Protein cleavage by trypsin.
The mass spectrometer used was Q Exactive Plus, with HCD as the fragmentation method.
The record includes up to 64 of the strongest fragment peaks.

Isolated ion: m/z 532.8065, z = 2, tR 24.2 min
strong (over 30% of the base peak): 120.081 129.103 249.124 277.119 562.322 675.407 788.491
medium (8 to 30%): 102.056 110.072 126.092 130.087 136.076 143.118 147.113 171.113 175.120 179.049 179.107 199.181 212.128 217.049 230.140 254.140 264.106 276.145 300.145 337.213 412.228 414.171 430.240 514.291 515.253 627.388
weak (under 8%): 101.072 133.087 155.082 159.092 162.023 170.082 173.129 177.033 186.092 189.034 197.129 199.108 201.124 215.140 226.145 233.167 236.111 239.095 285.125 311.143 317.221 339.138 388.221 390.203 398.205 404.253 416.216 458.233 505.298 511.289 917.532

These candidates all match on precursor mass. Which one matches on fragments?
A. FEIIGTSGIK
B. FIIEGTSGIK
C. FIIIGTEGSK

A - FEIIGTSGIK.

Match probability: 99%
Assigned peaks: immonium E (102.056) | immonium F (120.081) | y_1-H2O (129.103) | y_1-NH3 (130.087) | y_1 (147.113) | a_2 (249.124) | b_2 (277.119) | y_3 (317.221) | b_3 (390.203) | y_4 (404.253) | y_5 (505.298) | y_6 (562.322) | y_7 (675.407) | y_8 (788.491) | y_9 (917.532)